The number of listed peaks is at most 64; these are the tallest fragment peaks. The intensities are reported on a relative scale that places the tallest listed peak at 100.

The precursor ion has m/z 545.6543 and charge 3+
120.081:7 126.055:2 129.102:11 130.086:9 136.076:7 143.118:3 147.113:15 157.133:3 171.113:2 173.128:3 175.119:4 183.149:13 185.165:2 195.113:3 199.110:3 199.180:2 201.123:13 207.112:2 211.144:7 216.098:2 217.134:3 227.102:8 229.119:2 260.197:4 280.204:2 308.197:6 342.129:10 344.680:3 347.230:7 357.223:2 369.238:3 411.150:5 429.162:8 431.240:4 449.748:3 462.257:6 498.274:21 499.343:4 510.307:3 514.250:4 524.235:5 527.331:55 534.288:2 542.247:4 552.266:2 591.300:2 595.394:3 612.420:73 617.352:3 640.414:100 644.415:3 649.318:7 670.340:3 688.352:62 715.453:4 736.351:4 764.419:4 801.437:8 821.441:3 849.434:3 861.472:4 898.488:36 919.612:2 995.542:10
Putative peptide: RSILGLPPLPEDSIK
Conf.: 0.99
Other contenders: none
Mods: none | Elemental formula: C74H127N19O22 | Precursor error: +0.5 ppm | Cleavages seen: 11 of 14 | Protein: Striatin-interacting protein 1 (STRIP1, Q5VSL9) | Precursor neutral mass: 1633.941 Da | Order not fixed by the main ion series: R1-I3, L4-G5
Peaks accounted for: 147.113 -> y1 | 260.197 -> y2 | 347.230 -> y3 | 462.257 -> y4 | 591.300 -> y5 | 688.352 -> y6 | 344.680 -> y6^2 | 801.437 -> y7 | 898.488 -> y8 | 449.748 -> y8^2 | 995.542 -> y9 | 498.274 -> y9^2 | 357.223 -> b3 | 527.331 -> b5 | 640.414 -> b6 | 369.238 -> b7^2 | 129.102 -> y1-H2O | 130.086 -> y1-NH3 | 670.340 -> y6-H2O | 510.307 -> b5-NH3 | 612.420 -> a6 | 143.118 -> internal LG-CO | 171.113 -> internal LG | 173.128 -> internal SI-CO | 183.149 -> internal LP-CO | 195.113 -> internal PP | 199.110 -> internal PE-CO | 201.123 -> internal SI | 211.144 -> internal LP | 227.102 -> internal PE | 308.197 -> internal LPP | 342.129 -> internal PED | 429.162 -> internal PEDS | 542.247 -> internal PEDSI | 552.266 -> internal PLPED | 649.318 -> internal PPLPED

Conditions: The sample was taken from Homo sapiens. Conditions of this sample: material: cell line; strain: OVCAR5. Protein cleavage by trypsin. The spectra were recorded with HCD fragmentation.